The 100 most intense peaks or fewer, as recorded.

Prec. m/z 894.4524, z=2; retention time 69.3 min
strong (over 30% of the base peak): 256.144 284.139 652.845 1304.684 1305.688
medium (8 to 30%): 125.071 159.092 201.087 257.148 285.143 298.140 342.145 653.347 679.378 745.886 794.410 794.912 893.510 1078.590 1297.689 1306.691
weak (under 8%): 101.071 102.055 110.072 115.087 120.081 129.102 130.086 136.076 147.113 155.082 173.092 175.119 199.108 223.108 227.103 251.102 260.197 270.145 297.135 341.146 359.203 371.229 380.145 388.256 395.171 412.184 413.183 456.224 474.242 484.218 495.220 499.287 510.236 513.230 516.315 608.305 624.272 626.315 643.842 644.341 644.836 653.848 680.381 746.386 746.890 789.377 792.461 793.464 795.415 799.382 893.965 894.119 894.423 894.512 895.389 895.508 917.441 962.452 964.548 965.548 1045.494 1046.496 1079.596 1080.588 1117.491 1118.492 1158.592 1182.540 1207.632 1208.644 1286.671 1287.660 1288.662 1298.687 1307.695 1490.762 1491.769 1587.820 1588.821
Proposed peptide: AEPWPENATLYQQLK
Estimated confidence: confident
Not ruled out: none
Bonds covered: 12 of 14 | Taxon: Homo sapiens | Residues whose order the peaks leave open: A1-E2, A8-T9
Fragment matches: 1304.68 -> y11; 1305.69 -> y11+i; 284.14 -> int PW; 256.14 -> int PW-CO; 652.85 -> y11^2; 1306.69 -> y11+2i; 653.35 -> y11^2+i; 298.14 -> b3; 794.41 -> y13^2; 679.38 -> y5; 1078.59 -> y9; 794.91 -> y13^2+i; 201.09 -> b2; 285.14 -> int PW+i; 257.15 -> int PW-CO+i; 745.89 -> y12^2; 159.09 -> imm. W; 227.10 -> int EP; 456.22 -> a4; 516.32 -> y4; 964.55 -> y8; 653.85 -> y11^2+2i; 1079.60 -> y9+i; 795.42 -> y13^2+2i; 147.11 -> y1; 173.09 -> a2; 341.15 -> int PEN; 792.46 -> y6; 1207.63 -> y10; 136.08 -> imm. Y; 746.39 -> y12^2+i; 129.10 -> y1-H2O; 1307.70 -> y11+3i; 1287.66 -> y11-NH3; 644.34 -> y11-H2O^2+i; 484.22 -> b4; 680.38 -> y5+i; 412.18 -> int PENA; 260.20 -> y2; 1208.64 -> y10+i; 199.11 -> int EP-CO; 965.55 -> y8+i; 388.26 -> y3; 746.89 -> y12^2+2i; 643.84 -> y11-H2O^2; 1490.76 -> y12; 1588.82 -> y13+i; 1587.82 -> y13; 1491.77 -> y12+i; 413.18 -> int EPW; 510.24 -> int EPWP; 1288.66 -> y11-NH3+i; 130.09 -> y1-NH3; 513.23 -> int PENAT; 101.07 -> imm. Q; 499.29 -> y4-NH3; 793.46 -> y6+i; 626.32 -> int PENATL; 270.15 -> a3; 395.17 -> int EPW-H2O; 102.06 -> imm. E; 371.23 -> y3-NH3; 1286.67 -> y11-H2O

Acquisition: Sample species: Homo sapiens. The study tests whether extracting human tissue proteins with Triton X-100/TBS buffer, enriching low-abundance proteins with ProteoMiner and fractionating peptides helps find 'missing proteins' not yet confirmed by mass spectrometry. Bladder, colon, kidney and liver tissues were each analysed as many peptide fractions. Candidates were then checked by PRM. Sample conditions: material: kidney tissue; method: LC-MS/MS, Q Exactive HF. Peptide fragmentation: HCD.